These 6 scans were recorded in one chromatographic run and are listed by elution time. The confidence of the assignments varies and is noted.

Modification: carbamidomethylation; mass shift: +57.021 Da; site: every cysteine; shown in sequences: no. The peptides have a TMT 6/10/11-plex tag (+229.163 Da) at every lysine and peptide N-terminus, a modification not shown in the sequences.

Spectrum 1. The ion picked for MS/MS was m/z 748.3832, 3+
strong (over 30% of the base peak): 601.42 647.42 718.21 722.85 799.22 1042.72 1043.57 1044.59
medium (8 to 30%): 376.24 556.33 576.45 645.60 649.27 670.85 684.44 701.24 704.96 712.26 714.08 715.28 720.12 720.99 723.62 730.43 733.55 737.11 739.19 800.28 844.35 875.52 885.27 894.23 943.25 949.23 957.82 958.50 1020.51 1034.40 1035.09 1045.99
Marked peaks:
y1	376.24
b3	556.33
y3	576.45
y9^2+	601.42
y4	647.42
b4	684.44
y11^2+	722.85
b12^2+ or b5	799.22
y13^2+	844.35
y14^2+	894.23
y15^2+	957.82
b7	1042.72
Putative IDs:
#1 VQVQDNEGCSVEATVK plus a sodium ion in place of a proton (+21.982 Da), site not determined (probable)
Species: Mus musculus

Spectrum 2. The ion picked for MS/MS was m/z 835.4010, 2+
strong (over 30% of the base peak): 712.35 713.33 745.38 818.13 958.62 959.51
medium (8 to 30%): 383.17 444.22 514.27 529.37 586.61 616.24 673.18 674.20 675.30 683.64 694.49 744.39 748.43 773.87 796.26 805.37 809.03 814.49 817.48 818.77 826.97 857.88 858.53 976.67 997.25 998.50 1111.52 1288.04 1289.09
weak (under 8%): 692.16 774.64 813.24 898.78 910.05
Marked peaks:
y3	383.17
y4	514.27
b3	529.37
b4	586.61
b5	673.18
y6	712.35
y7	813.24
b8	958.62
y9	997.25
Putative IDs:
#1 GLEGSPSTPTMNSY (secure)
Modifications: only the fixed ones
Matched intensity: 31%
Backbone bonds with an ion: 7 of 13
Species: Mus musculus
Residues the ladder does not order: G1-E3, P6-S7, P9-T10, N12-Y14

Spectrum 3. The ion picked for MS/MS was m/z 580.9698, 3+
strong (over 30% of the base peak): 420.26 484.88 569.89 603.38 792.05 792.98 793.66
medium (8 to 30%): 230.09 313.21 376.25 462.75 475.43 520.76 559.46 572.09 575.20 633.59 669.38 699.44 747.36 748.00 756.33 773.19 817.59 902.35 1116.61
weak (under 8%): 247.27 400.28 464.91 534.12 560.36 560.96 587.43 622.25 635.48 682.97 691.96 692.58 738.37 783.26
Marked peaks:
y1	376.25
y5^2+	420.26
y2	475.43
y6^2+	484.88
a3	559.46
b8-H2O^2+	560.96
b8^2+	569.89
precursor-H2O^3+	575.20
b3	587.43
y3	603.38
b9^2+	633.59
y10^2+	699.44
b5-NH3	756.33
b5	773.19
b6	902.35
Putative IDs:
#1 NGWGEEVDQVK, carrying a sodium ion in place of a proton (+21.982 Da) at an undetermined site (probable)
Species: Mus musculus

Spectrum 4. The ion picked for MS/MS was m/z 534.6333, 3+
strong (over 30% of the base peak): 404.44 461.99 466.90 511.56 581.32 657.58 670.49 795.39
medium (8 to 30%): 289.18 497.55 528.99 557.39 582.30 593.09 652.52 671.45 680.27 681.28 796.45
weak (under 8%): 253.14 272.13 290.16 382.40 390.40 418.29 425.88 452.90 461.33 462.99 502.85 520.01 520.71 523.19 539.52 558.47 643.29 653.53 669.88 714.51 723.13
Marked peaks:
y2-NH3	272.13
y2	289.18
b5^2+	404.44
y3	418.29
b6^2+	461.99
y7^2+	466.90
b7^2+	511.56
y8^2+	523.19
precursor-H2O^3+	528.99
b3	557.39
b3 13C	558.47
y4	581.32
y4 13C	582.30
b8^2+	593.09
b4-H2O	652.52
b4-H2O 13C	653.53
b9^2+	657.58
b4	670.49
b4 13C	671.45
y5	680.27
y5 13C	681.28
b10^2+	714.51
y6	795.39
y6 13C	796.45
Putative IDs:
#1 IITLHDVYENR (secure)
Modifications: only the fixed ones
Matched intensity: 89%
Backbone bonds with an ion: 8 of 10
Species: Mus musculus
Residues the ladder does not order: I1-T3

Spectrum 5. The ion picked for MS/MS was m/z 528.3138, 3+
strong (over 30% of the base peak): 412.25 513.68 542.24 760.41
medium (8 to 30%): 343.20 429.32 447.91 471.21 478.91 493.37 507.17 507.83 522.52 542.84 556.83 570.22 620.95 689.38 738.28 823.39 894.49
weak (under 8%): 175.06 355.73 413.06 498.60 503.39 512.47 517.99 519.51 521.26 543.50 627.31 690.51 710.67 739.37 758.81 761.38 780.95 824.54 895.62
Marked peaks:
y1	175.06
y3	343.20
y7^2+	355.73
y8^2+	412.25
b2	429.32
y9^2+	447.91
y4	471.21
b7^2+	478.91
b8^2+	507.17
y10^2+	521.26
precursor-H2O^3+	522.52
b3	542.24
b9^2+	556.83
y5	570.22
b10^2+	620.95
y6	627.31
b4	689.38
b4 13C	690.51
b5	760.41
b5 13C	761.38
y8	823.39
y8 13C	824.54
y9	894.49
y9 13C	895.62
Putative IDs:
#1 AQLFALT[-18.0106]GVQPAR (probable)
Modifications: dehydration on T7
Matched intensity: 67%
Backbone bonds with an ion: 10 of 12
Residues the ladder does not order: A1-Q2, P11-A12

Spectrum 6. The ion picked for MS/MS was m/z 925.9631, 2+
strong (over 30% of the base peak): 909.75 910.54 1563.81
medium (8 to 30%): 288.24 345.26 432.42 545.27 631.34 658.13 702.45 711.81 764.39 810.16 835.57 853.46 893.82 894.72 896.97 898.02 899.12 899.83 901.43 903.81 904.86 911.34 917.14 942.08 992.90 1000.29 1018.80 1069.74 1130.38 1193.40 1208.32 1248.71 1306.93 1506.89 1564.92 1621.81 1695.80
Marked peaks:
y2	288.24
b1	345.26
b2	432.42
b3	545.27
b4	658.13
y6	764.39
b6	901.43
precursor-H2O^2+	917.14
y10	1193.40
y13	1506.89
b12	1563.81
b12 13C	1564.92
Putative IDs:
#1 DSLLQDGEFT[-18.0106]MDLR (outside chance)
#2 DSLLQDGE[-18.0106]FTMDLR (outside chance)
#3 DSLLQDGEFTMD[-18.0106]LR (outside chance)

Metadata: The study's record names Homo sapiens and Mus musculus. Recorded for this sample: material: sorted blood reticulocytes; method: TMT multiplexed, SPS-MS3 with FAIMS; fraction: BPRP fraction 10. Digestion of the proteins employed trypsin. Fragment ions were generated by CID. Fragment m/z values are accurate only to about 0.5.